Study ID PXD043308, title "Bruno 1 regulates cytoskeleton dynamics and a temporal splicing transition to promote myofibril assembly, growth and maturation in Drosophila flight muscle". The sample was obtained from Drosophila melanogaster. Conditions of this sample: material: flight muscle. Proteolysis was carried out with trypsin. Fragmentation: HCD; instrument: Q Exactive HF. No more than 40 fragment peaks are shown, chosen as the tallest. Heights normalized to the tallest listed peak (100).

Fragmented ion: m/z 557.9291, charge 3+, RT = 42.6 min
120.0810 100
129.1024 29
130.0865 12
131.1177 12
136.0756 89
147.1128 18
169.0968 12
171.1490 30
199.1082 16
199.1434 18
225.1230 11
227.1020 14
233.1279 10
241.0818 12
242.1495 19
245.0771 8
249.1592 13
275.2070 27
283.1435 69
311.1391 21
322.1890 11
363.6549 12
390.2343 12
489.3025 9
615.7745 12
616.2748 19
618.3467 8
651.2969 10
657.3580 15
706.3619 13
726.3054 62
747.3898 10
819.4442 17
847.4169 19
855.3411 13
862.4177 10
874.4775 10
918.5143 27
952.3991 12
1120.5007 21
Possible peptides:
1) FYIQEEDEEVDKK	99%
PTMs: none; Explained intensity: 57%; Cleavages seen: 9 of 12; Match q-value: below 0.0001; Precursor neutral mass: 1670.765 Da; Residues whose order the peaks leave open: F1-Y2, I3-Q4
Peak annotations: 120.0810: imm F | 136.0756: imm Y | 283.1435: a2 | 129.1024: y1-H2O | 275.2070: y2 | 311.1391: b2 | 1120.5007: y9 | 616.2748: y10-NH3++ | 242.1495: IQ internal | 147.1128: y1 | 390.2343: y3 | 130.0865: y1-NH3 | 615.7745: y10-H2O++ | 747.3898: y6 | 862.4177: y7 | 489.3025: y4 | 618.3467: y5 | 245.0771: ED internal